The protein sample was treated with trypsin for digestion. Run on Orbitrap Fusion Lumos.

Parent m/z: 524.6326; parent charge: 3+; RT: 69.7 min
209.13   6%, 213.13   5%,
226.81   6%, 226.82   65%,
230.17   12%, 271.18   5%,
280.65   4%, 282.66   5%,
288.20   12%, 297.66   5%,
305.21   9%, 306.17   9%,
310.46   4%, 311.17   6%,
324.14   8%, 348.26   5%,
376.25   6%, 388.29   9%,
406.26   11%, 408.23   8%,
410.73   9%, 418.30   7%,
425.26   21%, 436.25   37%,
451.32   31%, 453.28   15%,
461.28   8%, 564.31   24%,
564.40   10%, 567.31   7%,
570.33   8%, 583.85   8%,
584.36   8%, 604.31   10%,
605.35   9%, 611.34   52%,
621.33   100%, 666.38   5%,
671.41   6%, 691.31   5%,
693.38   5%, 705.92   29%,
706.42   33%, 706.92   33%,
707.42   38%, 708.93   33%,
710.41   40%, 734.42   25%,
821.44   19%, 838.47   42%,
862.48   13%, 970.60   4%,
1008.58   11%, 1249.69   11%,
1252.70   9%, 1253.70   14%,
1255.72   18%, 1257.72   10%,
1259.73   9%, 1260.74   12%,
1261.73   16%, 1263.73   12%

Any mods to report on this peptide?
Yes, it bears a TMTpro tag on the N-terminus.

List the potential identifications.
[+304.2071]-MQGIQVWHLR (confident)

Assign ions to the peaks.
y3 2+ 213.13 | y2-NH3 271.18 | y2 288.20 | y4-NH3 2+ 297.66 | intact tag 305.21 | y4 2+ 306.17 | int WH 324.14 | y3-NH3 408.23 | y3 425.26 | b1 436.25 | b2 564.31 | b3-NH3 604.31 | y4 611.34 | b3 621.33 | y5-NH3 693.38 | a4 706.42 | y5 710.41 | b4 734.42 | y6-NH3 821.44 | y6 838.47 | b5 862.48 | y8 1008.58